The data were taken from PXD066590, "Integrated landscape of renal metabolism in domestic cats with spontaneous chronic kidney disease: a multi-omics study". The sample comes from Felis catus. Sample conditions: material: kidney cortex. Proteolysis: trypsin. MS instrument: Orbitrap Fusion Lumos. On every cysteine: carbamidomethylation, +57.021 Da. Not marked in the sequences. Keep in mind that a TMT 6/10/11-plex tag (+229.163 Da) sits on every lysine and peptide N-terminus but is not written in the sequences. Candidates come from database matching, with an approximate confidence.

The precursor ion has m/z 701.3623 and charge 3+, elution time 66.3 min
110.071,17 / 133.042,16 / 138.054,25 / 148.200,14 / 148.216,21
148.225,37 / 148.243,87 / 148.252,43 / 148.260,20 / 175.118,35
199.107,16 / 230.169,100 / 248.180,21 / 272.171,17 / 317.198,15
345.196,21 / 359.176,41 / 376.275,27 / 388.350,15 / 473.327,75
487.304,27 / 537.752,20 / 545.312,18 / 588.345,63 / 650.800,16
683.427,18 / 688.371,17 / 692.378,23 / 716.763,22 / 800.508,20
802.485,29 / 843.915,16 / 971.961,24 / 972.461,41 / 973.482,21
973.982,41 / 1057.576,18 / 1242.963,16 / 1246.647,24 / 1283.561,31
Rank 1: SVATITPEELDCERPR, 99%
Elemental formula: C85[13C]4H149N24[15N]O31S
Explained intensity: 32%
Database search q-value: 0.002
Order not shown by the fragments: T4-T6, P7-E8, E9-D11, C12-R14
Fragment assignments: imm(C(cam)) 133.042, y1 175.118, whole tag 230.169, y2 272.171, b1 317.198, y5^2 359.176, b3 487.304, y8^2 537.752, y10^2 650.800, b5-H2O 683.427, b6 802.485, y14^2 843.915, y10-NH3 1283.561